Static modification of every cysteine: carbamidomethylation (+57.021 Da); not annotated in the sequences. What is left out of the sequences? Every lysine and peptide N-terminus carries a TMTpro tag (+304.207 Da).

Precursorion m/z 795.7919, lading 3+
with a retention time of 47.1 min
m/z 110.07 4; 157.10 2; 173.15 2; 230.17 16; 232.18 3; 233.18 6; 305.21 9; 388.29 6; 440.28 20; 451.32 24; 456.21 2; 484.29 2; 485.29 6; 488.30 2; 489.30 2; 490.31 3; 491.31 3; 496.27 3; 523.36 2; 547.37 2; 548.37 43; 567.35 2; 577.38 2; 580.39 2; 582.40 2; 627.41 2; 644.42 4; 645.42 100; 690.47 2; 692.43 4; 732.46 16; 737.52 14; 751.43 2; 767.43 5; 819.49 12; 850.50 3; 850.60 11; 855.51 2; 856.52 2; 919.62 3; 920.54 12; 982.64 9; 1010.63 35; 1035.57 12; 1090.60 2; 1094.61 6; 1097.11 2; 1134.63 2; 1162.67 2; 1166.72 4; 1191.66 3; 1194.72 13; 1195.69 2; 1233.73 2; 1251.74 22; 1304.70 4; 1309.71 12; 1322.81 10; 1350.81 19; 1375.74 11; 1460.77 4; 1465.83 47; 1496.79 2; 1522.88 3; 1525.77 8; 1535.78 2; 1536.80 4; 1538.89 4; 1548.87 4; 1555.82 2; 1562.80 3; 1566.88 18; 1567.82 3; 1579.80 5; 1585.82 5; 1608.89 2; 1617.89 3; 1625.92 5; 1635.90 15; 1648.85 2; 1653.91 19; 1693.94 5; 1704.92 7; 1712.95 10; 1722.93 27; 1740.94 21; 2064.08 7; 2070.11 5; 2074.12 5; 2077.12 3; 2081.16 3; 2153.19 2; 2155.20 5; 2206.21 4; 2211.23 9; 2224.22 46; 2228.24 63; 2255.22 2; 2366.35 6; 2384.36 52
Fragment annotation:
- 451.32: y1
- 548.37: y2
- 645.42: y3
- 732.46: y4
- 819.49: y5
- 920.54: y6
- 1035.57: y7
- 1134.63: y8
- 1191.66: y9
- 1375.74: y11
- 1535.78: y12
- 1648.85: y13
- 737.52: b1
- 850.60: b2
- 1010.63: b3
- 1194.72: b5
- 1251.74: b6
- 1350.81: b7
- 1465.83: b8
- 1566.88: b9
- 1653.91: b10
- 1740.94: b11
- 627.41: y3-18
- 1233.73: b6-18
- 1548.87: b9-18
- 1635.90: b10-18
- 1722.93: b11-18
- 982.64: a3
- 1166.72: a5
- 1322.81: a7
- 1538.89: a9
- 1625.92: a10
- 1712.95: a11
- 157.10: int. GV
- 456.21: int. PSGVD
- 305.21: intact tag
Peptide matches:
- KLCPSGVDTSSPPK (confidence 0.99)
Modifications: only the fixed ones; Molecular formula: C86[13C]21H180N20[15N]6O31S; Intensity explained: 58%; Bond coverage: 12 of 13; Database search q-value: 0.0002; Precursor neutral mass: 2384.354 Da

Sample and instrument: Organism: Rattus norvegicus. Proteins were subjected to digestion with trypsin. For these measurements the instrument was Q Exactive HF.